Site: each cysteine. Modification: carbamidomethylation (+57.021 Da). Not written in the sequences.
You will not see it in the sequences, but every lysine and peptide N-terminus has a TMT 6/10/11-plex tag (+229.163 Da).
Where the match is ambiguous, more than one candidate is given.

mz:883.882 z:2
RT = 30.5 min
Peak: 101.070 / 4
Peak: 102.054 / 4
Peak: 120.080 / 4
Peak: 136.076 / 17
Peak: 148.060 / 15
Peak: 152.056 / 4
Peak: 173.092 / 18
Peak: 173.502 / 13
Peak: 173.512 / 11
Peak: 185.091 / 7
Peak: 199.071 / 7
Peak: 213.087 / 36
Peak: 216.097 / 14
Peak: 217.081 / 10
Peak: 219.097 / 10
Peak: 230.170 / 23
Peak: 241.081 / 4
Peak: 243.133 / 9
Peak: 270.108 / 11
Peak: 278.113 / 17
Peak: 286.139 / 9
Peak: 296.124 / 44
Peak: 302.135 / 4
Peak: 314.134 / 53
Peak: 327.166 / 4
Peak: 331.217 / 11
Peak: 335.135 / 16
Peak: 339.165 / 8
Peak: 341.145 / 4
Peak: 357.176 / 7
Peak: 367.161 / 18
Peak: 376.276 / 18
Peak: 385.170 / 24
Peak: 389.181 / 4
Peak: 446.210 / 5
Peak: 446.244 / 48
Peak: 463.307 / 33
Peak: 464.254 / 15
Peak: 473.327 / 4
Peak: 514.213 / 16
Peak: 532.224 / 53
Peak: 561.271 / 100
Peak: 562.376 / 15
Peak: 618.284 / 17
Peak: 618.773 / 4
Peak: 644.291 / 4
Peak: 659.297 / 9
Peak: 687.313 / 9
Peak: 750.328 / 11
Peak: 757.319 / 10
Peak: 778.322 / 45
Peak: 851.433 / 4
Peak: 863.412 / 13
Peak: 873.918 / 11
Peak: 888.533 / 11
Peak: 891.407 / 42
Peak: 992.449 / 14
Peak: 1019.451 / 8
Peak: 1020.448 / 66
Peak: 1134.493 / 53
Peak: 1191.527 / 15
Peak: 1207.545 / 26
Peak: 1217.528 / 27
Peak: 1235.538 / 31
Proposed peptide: TDDGCLENTPDTAE
Est. probability: 99%
Modified residues: only the fixed ones | Elemental formula: C67[13C]4H112N17[15N]O32S | Explained intensity: 72% | Source protein: Isoform 2 of Neuroendocrine protein 7B2 (SCG5, P05408-2) | Taxon: Homo sapiens | Observed mass: 1765.749 Da | Cleavage: one end was not made by the enzyme
Assignments:
- 102.05: Imm-E
- 148.06: y1
- 173.09: int(TA)
- 185.09: int(PD-CO)
- 199.07: int(DT-H2O)
- 213.09: int(PD)
- 216.10: int(NT)
- 217.08: int(DT)
- 219.10: y2
- 230.17: whole tag
- 243.13: int(LE)
- 296.12: int(TPD-H2O)
- 302.14: y3-H2O
- 314.13: int(TPD)
- 331.22: b1
- 339.17: int(LEN-H2O)
- 357.18: int(LEN)
- 385.17: int(PDTA)
- 446.24: b2
- 514.21: y5-H2O
- 532.22: y5
- 561.27: b3
- 750.33: a5
- 778.32: b5
- 863.41: a6
- 891.41: b6
- 992.45: a7
- 1020.45: b7
- 1134.49: b8
- 1207.55: a9
- 1217.53: b9-H2O
- 1235.54: b9

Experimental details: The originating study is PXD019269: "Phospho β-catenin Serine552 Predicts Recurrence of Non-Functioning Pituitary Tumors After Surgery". Sample source (organism): Homo sapiens. Conditions of this sample: material: pituitary tumour tissue; clinical group: non-functioning pituitary tumour; extract: TiO2 phosphopeptide enrichment; tmt channels: non-invasive/non-recurrent (126), invasive (127, 129), recurrent (130); fraction: bRPLC fraction 9. The proteins underwent trypsin digestion. Mass spectrometer: LTQ Orbitrap. Fragmentation method: HCD.